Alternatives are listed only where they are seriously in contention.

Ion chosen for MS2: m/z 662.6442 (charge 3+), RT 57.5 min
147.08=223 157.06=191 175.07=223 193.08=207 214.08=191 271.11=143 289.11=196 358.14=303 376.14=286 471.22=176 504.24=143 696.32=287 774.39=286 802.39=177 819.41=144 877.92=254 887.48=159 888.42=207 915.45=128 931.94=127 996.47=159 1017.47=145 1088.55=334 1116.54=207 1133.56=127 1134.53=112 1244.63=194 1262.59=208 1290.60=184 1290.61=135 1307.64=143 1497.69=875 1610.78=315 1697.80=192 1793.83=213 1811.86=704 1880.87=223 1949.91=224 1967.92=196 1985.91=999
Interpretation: RS(+79.97)PSSTSLSATSGPTISGGR, speculative; alternatively RSPS(+79.97)STSLSATSGPTISGGR, speculative; alternatively RSPSS(+79.97)TSLSATSGPTISGGR, speculative; alternatively RSPSSTSLSATSGPTIS(+79.97)GGR, speculative
Same sequence; the site is what is uncertain.
Fragment assignments (top candidate):
ion	m/z
y1-18	157.06
y1	175.07
y2-18	214.08
y3-18	271.11
y3	289.11
y4-18	358.14
y4	376.14
y5-18	471.22
b6	696.32
y17-18^2+	774.39
b18^2+	877.92
y19^2+ or y10-17	915.45
y14	1290.60
b15	1497.69
b16	1610.78
b17	1697.80
b19-18	1793.83
b19	1811.86

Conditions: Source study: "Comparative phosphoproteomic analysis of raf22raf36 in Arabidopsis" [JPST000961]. Sample organism: Arabidopsis thaliana. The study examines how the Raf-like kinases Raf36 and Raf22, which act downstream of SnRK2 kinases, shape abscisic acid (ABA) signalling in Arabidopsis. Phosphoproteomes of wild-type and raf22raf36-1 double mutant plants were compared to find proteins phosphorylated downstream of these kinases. Protease: trypsin. Spectrometer: TripleTOF 5600. The fragment scans are low resolution (about ±0.5 m/z).